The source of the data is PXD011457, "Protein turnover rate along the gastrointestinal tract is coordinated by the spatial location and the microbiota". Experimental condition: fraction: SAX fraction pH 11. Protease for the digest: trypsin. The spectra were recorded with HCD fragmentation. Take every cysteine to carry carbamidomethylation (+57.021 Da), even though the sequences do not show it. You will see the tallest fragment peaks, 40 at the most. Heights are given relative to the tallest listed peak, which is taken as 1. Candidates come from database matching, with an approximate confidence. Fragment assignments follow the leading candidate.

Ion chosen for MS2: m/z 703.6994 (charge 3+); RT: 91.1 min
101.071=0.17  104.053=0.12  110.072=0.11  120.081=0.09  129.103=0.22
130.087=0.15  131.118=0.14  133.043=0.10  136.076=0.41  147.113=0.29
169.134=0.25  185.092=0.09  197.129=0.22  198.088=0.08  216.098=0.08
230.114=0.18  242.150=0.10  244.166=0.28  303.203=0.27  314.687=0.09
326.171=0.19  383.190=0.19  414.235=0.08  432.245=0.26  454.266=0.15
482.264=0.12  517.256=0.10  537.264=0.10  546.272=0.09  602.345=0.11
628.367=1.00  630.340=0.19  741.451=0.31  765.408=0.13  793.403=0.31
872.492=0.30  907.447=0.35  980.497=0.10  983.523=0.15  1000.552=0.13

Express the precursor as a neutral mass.
Result 2108.076 Da; calc: (m/z − 1.00728) × 3.

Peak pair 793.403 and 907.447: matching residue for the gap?
Between the peaks lies a gap of 114.044, matching asparagine (N), for which the residue mass is 114.043.

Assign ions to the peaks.
y(1) 147.113; y(3) 303.203; y(4) 432.245; y(6) 628.367; y(6)²⁺ 314.687; y(7) 741.451; y(8) 872.492; y(9) 1000.552; b(4) 517.256; b(5) 630.340; b(6) 793.403; b(7) 907.447; y(1)-H2O 129.103; y(1)-NH3 130.087; y(4)-H2O 414.235; y(9)-NH3 983.523; b(9)-H2O²⁺ 546.272; a(5) 602.345; a(6) 765.408; internal PV-CO 169.134; internal PV 197.129; internal NT-H2O 198.088; internal NT 216.098; internal TQ 230.114; internal PVE 326.171; internal PVEG 383.190; internal PVEGV 482.264; Q immonium 101.071; M immonium 104.053; C(cam) immonium 133.043; Y immonium 136.076

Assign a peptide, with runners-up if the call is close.
ICRSLYNTTQMLPVEGVK 99%